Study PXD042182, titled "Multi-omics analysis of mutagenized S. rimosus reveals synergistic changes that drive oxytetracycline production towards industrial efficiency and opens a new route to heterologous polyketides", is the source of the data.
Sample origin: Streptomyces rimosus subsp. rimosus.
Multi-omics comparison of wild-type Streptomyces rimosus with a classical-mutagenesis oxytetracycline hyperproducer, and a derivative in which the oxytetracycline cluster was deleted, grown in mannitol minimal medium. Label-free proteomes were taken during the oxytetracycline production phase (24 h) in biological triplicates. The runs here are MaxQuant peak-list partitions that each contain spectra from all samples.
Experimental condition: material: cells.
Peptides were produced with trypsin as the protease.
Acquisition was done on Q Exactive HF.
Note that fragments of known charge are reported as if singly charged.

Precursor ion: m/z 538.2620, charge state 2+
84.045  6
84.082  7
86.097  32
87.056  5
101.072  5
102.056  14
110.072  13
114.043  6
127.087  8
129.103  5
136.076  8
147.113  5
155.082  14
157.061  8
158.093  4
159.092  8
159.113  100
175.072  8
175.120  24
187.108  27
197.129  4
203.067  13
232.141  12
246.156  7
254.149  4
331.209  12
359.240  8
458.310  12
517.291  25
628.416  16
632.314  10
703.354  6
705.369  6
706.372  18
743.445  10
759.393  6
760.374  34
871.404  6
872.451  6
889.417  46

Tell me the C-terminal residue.
The residue is arginine (R).

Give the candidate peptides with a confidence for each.
SVEGADWVGR (0.99)

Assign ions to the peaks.
84.045 is imm(E-H2O), 102.056 is imm(E), 158.093 is y1-NH3, 159.092 is imm(W), 159.113 is a2, 175.120 is y1, 187.108 is b2, 232.141 is y2, 331.209 is y3, 517.291 is y4, 632.314 is y5, 703.354 is y6, 760.374 is y7, 871.404 is y8-H2O, 889.417 is y8

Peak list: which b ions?
b2.